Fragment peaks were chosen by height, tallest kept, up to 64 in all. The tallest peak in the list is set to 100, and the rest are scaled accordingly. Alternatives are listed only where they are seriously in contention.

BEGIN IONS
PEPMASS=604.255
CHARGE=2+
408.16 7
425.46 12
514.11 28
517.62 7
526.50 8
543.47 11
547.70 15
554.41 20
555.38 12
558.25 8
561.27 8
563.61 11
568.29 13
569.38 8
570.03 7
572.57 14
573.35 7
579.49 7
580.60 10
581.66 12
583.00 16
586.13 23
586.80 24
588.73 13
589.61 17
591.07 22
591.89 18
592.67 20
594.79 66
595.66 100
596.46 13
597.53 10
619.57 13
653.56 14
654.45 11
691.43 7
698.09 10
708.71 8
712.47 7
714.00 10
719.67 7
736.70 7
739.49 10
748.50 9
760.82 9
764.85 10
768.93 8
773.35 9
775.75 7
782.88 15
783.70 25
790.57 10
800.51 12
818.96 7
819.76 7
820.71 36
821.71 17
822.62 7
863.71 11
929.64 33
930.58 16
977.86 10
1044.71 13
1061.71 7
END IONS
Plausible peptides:
  YDEM(ox)VEFMK, probability 99%
Mods: oxidation on M4 | Elemental formula: C53H78N10O18S2 | Calculated mass: 1206.4937 Da | Backbone bonds with an ion: 7 of 8 | Source protein: 14-3-3 domain-containing protein (SELMODRAFT_184464, D8R448) | Protein's organism: Selaginella moellendorffii | Measured neutral mass: 1206.495 Da
Matched peaks: 425.46 (y3) | 554.41 (y4) | 653.56 (y5) | 800.51 (y6) | 929.64 (y7) | 1044.71 (y8) | 1061.71 (b8) | 595.66 (p-H2O++)

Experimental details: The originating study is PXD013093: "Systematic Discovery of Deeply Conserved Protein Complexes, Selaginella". Sample: Selaginella moellendorffii. The sample: run type: fraction series; material: green tissue; extract: native protein extract, size exclusion chromatography; fraction: SEC fraction 12. Cleaved with trypsin. Instrument | Orbitrap Fusion Lumos. Low-resolution MS/MS; allow 0.5 m/z on fragment masses.